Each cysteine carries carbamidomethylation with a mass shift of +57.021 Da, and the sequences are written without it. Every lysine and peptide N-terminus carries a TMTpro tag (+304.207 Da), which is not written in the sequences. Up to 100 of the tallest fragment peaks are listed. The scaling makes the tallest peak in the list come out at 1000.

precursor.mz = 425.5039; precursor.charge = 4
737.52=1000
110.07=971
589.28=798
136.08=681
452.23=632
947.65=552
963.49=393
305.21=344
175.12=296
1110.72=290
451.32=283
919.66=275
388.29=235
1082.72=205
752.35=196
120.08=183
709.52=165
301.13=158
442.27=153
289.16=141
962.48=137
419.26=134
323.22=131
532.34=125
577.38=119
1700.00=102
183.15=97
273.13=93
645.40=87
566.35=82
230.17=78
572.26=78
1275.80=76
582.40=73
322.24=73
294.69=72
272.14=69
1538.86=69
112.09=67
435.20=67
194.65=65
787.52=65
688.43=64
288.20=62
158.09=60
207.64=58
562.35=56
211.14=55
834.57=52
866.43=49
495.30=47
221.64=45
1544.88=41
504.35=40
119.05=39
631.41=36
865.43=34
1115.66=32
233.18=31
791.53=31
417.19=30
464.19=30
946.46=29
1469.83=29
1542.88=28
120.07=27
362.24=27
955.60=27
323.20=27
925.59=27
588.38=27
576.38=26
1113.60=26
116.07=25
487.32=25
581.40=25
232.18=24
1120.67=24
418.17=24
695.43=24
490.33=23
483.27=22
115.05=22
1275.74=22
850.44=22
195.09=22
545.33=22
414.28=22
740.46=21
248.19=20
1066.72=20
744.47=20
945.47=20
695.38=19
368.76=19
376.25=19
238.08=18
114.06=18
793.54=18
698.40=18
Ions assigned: y1 (175.12); y2 (289.16); y3 (452.23); y4 (589.28); y5 (752.35); y6 (865.43); y7 (962.48); b1 (737.52); b2 (834.57); b3 (947.65); b4 (1110.72); y1-NH3 (158.09); y2-NH3 (272.14); y3-NH3 (435.20); y4-NH3 (572.26); y7-NH3 (945.47); a1 (709.52); a3 (919.66); a4 (1082.72); int PL-CO (183.15); int PL (211.14); int YH-CO (273.13); int YH (301.13); int YHY (464.19); Imm-H (110.07); Imm-R-NH3 (112.09); Imm-Y (136.08); whole tag (305.21)
Putative peptide: KPLYHYNR 99%
Chemical formula: C67[13C]14H125N17[15N]4O18
Theoretical neutral mass: 1697.9863 Da
Precursor error: +0.1 ppm
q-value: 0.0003
Protein's organism: Python bivittatus

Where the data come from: The biological source of the sample is Python bivittatus. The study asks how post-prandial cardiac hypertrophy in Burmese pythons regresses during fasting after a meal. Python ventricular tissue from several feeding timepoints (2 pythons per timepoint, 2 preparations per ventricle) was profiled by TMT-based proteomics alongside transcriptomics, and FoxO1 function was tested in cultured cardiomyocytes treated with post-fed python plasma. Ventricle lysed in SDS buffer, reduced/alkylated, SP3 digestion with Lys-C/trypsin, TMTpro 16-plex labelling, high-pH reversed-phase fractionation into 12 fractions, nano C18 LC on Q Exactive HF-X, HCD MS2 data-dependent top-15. The sample: material: heart ventricle tissue; mixed: pooled feeding timepoints (TMT multiplex). The proteins were cleaved with trypsin. The measurements were made on Q Exactive HF-X. Fragments with a clear isotope pattern were recalculated as singly charged ions.